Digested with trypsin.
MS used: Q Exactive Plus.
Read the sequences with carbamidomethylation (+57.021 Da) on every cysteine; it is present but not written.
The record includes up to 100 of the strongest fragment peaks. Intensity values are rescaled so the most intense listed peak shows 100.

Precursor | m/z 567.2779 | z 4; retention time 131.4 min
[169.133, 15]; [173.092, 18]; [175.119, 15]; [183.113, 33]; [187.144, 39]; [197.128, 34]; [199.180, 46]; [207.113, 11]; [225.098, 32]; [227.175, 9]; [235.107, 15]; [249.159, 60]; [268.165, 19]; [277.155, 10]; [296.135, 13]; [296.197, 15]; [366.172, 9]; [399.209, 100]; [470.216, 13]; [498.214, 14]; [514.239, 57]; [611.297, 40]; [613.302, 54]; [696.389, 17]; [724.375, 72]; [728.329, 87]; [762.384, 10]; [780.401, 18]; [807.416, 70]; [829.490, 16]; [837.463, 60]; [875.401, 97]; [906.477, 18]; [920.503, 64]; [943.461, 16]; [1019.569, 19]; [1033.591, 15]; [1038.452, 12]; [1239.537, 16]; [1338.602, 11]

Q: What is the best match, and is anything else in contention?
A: {"ATLYALSHAVNSYFDVDHSR": "99%"}

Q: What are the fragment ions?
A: 399.21: y3 | 875.40: y7 | 728.33: y6 | 514.24: y4 | 613.30: y5 | 268.17: b3-H2O | 173.09: b2 | 1239.54: y10 | 175.12: y1 | 296.14: int(SHA) | 1038.45: y8 | 1338.60: y11